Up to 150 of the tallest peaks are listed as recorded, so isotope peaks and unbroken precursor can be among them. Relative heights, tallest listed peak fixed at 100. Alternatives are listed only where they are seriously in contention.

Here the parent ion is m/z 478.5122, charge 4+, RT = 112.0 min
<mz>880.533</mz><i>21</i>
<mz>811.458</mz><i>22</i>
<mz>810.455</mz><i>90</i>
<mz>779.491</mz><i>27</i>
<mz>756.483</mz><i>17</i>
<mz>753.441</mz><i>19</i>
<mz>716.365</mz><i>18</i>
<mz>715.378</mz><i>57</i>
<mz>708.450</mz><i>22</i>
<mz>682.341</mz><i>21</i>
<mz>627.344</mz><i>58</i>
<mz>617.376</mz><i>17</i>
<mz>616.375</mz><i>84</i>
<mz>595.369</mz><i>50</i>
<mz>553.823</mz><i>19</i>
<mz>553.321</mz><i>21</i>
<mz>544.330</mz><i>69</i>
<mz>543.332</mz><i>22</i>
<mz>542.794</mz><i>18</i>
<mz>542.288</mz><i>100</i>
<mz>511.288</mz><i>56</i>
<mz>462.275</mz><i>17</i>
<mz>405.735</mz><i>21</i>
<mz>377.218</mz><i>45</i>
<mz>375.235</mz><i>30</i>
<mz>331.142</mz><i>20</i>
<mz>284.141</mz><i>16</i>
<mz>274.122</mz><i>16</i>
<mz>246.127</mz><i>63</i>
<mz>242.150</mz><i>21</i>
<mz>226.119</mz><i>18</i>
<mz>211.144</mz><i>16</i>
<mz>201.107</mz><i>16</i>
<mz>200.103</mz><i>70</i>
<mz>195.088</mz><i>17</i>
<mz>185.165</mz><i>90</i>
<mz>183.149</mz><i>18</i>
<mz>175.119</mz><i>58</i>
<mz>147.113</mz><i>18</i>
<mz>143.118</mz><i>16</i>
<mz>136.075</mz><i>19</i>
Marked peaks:
y1 +R 175.12
y3 +LS 375.24
y5 +QI 616.38
y6 +H 753.44
y6^2+ 377.22
y7 +G 810.46
y7^2+ 405.74
y8^2+ +L 462.28
y9^2+ +C[+57.0215] 542.29
y11^2+ +GI 627.34
b5 511.29
b7 +FG 715.38
internal-PI-CO 183.15
internal-GH 195.09
internal-PI 211.14
internal-QI 242.15
internal-IC[+57.0215]-CO 246.13
internal-IC[+57.0215] 274.12
internal-GIC[+57.0215] 331.14
y9^2+ isotope 542.79
y5 isotope 617.38
y7 isotope 811.46
Interpretation: GDKPIFGIC[+57.0215]LGHQILSR
Confidence: firm
Precursor error: +0.0 ppm; Explained intensity: 60%; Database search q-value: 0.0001; Source protein: Multifunctional protein pyr-1 (pyr-1, Q18990); Protein positions: 247-263
Likely also present: IVDPQTALGLLHR, charge 3, m/z 478.28; its peaks: y5 595.37, y6 708.45, y7 779.49, y8 880.53

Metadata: Sample species: Caenorhabditis elegans. The study asks how C. elegans encodes a learned salt concentration, and seeks neuronal targets of the kinase PKC-1. Neuron-specific proteins were biotinylated by pan-neuronal TurboID and enriched with streptavidin. Total and phosphopeptide profiles were then compared between pkc-1 loss-of-function mutants and worms expressing gain-of-function pkc-1 pan-neuronally, in triplicate. The proteins underwent trypsin digestion. How were the spectra acquired? On Q Exactive HF, using HCD.